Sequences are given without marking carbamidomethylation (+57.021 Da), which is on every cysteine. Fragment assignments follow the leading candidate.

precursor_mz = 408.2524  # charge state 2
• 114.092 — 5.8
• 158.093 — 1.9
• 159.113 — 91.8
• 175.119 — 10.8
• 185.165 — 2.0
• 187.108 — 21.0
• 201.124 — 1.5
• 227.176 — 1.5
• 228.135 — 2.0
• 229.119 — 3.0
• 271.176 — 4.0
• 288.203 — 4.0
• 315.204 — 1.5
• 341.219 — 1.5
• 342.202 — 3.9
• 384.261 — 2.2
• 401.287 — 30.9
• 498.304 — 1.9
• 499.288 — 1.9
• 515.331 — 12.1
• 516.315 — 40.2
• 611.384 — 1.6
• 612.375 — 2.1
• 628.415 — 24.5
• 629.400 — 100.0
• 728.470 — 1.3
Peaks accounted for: y1 (175.119), y2 (288.203), y3 (401.287), y4 (516.315), y5 (629.400), y5^2 (315.204), y6 (728.470), b2 (187.108), y1-17 (158.093), y2-17 (271.176), y3-17 (384.261), y4-18 (498.304), y4-17 (499.288), y5-17 (612.375), a2 (159.113), internal-IN[Deamidated]-28 (201.124), internal-LL (227.176), internal-IN[Deamidated] (229.119), internal-IN[Deamidated]L (342.202)
Interpretation: SVIN[Deamidated]LLR - 99%
Chemical formula: C36H66N10O11 | Share of listed intensity explained: 87% | Order not shown by the fragments: none

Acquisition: The sample derives from Homo sapiens. The proteins underwent trypsin digestion. The experiment used HCD for fragmentation.